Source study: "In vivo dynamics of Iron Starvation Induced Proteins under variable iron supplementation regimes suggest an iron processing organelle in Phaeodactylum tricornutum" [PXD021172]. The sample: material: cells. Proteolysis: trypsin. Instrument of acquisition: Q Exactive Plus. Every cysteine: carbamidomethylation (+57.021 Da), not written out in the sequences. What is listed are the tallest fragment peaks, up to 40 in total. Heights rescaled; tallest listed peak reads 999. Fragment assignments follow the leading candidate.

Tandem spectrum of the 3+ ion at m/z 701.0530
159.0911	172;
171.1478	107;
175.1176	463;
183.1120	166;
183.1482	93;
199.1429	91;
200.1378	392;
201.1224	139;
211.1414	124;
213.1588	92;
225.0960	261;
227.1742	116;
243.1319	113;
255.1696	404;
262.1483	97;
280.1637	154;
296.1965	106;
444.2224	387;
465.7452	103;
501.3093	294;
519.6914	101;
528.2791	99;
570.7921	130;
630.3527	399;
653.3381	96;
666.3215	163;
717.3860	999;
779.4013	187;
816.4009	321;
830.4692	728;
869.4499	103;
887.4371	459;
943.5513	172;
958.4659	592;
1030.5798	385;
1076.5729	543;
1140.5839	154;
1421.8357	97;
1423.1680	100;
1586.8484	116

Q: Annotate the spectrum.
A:
175.1176 y1 +R
501.3093 y4 +IVN
630.3527 y5 +E
717.3860 y6 +S
830.4692 y7 +L
943.5513 y8 +L
1030.5798 y9 +S
225.0960 b2 +SH
653.3381 b6
816.4009 b7 +Y
887.4371 b8 +A
444.2224 b8++
958.4659 b9 +A
1140.5839 b11-H2O
570.7921 b11-H2O++
183.1120 internal LS-H2O
183.1482 internal PL-CO
201.1224 internal LS
211.1414 internal PL
213.1588 internal IV
227.1742 internal LL
243.1319 internal EI

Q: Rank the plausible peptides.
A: SHPLFAYAALSLLSEIVNR
Confidence: near certain, 99%